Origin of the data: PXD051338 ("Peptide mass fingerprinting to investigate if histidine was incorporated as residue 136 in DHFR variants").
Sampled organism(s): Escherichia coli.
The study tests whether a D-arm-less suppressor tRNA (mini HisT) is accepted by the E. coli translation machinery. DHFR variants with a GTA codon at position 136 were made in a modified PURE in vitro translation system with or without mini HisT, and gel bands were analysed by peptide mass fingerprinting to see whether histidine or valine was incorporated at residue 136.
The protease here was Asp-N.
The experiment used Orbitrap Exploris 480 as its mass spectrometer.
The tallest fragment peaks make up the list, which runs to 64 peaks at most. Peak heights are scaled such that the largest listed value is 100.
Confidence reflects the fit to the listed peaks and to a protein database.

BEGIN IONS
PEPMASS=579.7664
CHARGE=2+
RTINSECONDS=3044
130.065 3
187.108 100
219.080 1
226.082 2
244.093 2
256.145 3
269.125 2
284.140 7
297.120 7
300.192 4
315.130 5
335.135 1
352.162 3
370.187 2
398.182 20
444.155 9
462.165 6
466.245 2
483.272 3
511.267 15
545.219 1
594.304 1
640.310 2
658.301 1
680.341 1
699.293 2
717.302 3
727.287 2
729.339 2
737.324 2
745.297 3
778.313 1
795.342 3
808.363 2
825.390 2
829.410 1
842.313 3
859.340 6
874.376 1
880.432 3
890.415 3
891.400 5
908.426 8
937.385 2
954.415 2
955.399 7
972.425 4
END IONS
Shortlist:
1. ENAM(ox)PWNLPA (confident, 99%)
Modifications: oxidation on M4
Elemental formula: C51H75N13O16S
Explained intensity: 83%
Bonds covered: 6 of 9
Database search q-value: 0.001
Source protein: Dihydrofolate reductase (folA, P0ABQ4)
Residues: 17-26
Protein's organism: Escherichia coli
Annotation:
187.108 → y2
219.080 → AM(ox) internal
226.082 → b2-H2O
244.093 → b2
256.145 → PW-CO internal
284.140 → PW internal
297.120 → b3-H2O
300.192 → y3
315.130 → b3
398.182 → PWN internal
444.155 → b4-H2O
462.165 → b4
511.267 → PWNL internal
545.219 → M(ox)PWN internal
680.341 → y6-NH3
717.302 → a6
727.287 → b6-H2O
745.297 → b6
795.342 → b7-CH4SO
842.313 → b7-NH3
859.340 → b7
908.426 → b8-CH4SO
954.415 → b8-H2O
955.399 → b8-NH3
972.425 → b8